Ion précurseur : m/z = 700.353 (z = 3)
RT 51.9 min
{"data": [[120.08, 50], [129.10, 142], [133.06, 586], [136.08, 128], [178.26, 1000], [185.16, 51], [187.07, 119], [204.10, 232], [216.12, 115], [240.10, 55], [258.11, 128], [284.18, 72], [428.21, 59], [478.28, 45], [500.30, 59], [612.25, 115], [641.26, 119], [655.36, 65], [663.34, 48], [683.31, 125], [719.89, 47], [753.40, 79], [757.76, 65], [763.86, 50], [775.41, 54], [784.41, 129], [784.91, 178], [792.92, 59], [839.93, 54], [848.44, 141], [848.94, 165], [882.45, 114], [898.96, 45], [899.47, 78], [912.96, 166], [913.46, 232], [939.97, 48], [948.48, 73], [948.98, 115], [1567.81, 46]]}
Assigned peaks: 133.06 (y(1)), 204.10 (y(2)), 913.46 (b(15)(2+) M+1), 784.91 (b(13)(2+) M+1), 912.96 (b(15)(2+)), 848.94 (b(14)(2+) M+1), 848.44 (b(14)(2+)), 784.41 (b(13)(2+)), 258.11 (y(3)-NH3), 187.07 (y(2)-NH3), 948.98 (b(16)(2+) M+1), 882.45 (b(7)), 753.40 (b(6)), 948.48 (b(16)(2+)), 775.41 (b(13)-H2O(2+)), 185.16 (a(2)), 120.08 (imm. F), 939.97 (b(16)-NH3(2+)), 663.34 (b(11)(2+)), 719.89 (b(12)(2+)), 1567.81 (b(13)), 478.28 (b(4))
Best hit: VIQHFQEKVESLEQEAAN
Reliability: almost certain
Chemical formula: C91H143N25O32
Calculated monoisotopic mass: 2098.0331 Da
Bond coverage: 10 of 17
Species: Homo sapiens
Observed mass: 2098.037 Da

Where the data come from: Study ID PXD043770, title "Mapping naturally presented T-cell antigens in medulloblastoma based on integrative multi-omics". Sampled organism(s): Homo sapiens. Recorded for this sample: material: brain tumor tissue; clinical group: medulloblastoma; extract: HLA class II immunoprecipitation (Tü39 and L243). Undigested sample; no protease applied. Instrument and fragmentation method: Orbitrap Fusion Lumos, HCD.